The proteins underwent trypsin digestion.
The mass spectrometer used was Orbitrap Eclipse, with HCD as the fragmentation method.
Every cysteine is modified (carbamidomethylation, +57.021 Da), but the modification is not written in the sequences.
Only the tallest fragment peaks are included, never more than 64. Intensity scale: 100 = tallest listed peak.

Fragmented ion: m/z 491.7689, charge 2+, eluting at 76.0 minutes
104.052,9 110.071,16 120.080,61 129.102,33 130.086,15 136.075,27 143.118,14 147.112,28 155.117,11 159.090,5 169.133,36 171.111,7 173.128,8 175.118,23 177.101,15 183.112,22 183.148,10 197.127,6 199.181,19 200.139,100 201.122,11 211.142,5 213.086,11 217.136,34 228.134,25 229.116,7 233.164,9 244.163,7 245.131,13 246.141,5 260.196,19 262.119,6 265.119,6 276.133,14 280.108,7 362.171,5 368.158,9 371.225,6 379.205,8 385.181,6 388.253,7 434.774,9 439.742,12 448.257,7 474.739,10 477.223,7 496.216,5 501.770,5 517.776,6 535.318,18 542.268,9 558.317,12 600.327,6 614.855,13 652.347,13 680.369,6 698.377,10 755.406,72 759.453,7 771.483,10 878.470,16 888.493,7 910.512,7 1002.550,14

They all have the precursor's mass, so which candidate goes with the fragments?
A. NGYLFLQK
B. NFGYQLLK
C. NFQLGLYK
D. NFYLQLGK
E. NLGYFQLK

Selected: E, NLGYFQLK. Ion matches (b and y): 3 for A, 3 for B, 2 for C, 2 for D and 7 for E.

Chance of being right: 99%
Assignments:
- immonium F, 120.080
- y1-H2O, 129.102
- y1-NH3, 130.086
- immonium Y, 136.075
- int LG-CO, 143.118
- y1, 147.112
- int LG, 171.111
- a2, 200.139
- b2, 228.134
- y2, 260.196
- int FQ, 276.133
- int GYF, 368.158
- y3-NH3, 371.225
- y3, 388.253
- int GYFQ, 496.216
- y4, 535.318
- y5, 698.377
- y6, 755.406